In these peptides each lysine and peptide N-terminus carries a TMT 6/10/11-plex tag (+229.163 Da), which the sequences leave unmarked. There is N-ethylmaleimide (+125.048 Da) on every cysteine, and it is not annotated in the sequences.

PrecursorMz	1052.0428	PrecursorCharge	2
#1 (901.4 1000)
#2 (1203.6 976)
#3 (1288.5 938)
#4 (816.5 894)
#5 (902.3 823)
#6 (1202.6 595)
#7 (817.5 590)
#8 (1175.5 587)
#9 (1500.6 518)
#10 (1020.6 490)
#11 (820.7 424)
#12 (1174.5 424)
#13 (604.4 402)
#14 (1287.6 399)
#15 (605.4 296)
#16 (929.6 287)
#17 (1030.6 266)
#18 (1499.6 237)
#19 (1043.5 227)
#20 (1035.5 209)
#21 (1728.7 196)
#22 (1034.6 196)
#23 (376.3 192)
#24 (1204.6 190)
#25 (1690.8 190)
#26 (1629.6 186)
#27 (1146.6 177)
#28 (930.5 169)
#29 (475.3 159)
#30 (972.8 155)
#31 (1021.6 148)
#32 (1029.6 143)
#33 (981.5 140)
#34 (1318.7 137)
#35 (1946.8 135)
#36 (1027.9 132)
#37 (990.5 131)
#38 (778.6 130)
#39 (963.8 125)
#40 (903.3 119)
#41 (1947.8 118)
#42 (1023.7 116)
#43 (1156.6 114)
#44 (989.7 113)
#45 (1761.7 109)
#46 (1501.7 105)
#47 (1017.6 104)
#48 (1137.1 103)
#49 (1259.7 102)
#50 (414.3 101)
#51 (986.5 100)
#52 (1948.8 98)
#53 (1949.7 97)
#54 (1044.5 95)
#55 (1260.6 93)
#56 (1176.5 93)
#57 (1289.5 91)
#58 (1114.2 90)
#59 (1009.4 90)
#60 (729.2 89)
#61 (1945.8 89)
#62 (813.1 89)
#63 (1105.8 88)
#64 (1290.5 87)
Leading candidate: LASGCDGSEIPDEVK, probability 0.99
Modifications: only the fixed ones | Elemental formula: C84[13C]8H149N19[15N]2O32S | Mass error: +4.9 ppm | Bond coverage: 7 of 14 | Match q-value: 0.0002 | From protein: STE20/SPS1-related proline-alanine-rich protein kinase (Stk39, Q9Z1W9) | Residues: 532-546 | Taxon: Mus musculus | Precursor neutral mass: 2102.071 Da
Fragment matches: 901.4 is b6, 816.5 is y5, 1202.6 is y9, 817.5 is y5 13C, 1174.5 is b9, 604.4 is y3, 1287.6 is b10, 929.6 is y6, 1499.6 is b12, 376.3 is y1, 930.5 is y6 13C, 475.3 is y2, 1156.6 is b9-H2O, 414.3 is b2

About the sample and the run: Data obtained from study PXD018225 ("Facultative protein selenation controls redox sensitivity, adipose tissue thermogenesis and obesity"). Sample from Mus musculus. enzyme=trypsin. Note that the data were acquired on LTQ Orbitrap Velos with CID fragmentation. Expect fragment mass errors of up to 0.5 m/z.